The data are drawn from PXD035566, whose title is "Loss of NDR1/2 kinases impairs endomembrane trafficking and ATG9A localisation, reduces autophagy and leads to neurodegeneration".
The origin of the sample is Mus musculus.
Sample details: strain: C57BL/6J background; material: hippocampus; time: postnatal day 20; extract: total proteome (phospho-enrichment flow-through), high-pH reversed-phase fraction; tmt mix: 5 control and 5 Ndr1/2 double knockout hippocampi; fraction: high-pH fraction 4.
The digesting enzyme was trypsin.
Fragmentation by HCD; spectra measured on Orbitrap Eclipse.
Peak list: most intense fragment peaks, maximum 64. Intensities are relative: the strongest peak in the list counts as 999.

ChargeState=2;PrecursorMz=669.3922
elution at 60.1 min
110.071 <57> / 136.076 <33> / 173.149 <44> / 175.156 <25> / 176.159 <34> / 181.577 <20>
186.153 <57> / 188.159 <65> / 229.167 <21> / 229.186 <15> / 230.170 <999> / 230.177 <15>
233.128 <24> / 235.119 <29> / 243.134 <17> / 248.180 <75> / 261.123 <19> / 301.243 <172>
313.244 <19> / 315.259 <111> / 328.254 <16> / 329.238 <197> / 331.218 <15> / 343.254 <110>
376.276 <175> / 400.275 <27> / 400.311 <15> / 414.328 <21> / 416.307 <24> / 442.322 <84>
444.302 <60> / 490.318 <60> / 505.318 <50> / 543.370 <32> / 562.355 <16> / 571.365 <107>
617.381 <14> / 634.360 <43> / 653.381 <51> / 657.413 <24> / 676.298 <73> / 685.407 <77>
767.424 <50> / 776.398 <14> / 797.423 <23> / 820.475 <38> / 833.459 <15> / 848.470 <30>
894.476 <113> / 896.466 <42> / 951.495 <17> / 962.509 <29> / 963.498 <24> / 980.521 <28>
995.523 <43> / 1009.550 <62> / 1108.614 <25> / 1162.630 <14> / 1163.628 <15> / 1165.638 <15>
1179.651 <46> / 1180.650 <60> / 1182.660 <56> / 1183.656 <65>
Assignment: [TMT6plex]-VLENYNK[TMT6plex]
Confidence in the match: confident, 99%
Next best: n/a
PTMs: a TMT 6/10/11-plex tag on the N-terminus and a TMT 6/10/11-plex tag on K7
Precursor mass error: -4.3 ppm
Backbone bonds with an ion: 6 of 6
Order not shown by the fragments: none
Annotated peaks: 230.170 intact tag; 329.238 b1; 376.276 y1; 301.243 a1; 571.365 b3; 442.322 b2; 685.407 b4; 1009.550 y6; 490.318 y2; 653.381 y3; 767.424 y4; 896.466 y5; 820.475 a5; 136.076 Y immonium; 543.370 a3; 848.470 b5; 962.509 b6; 657.413 a4; 414.328 a2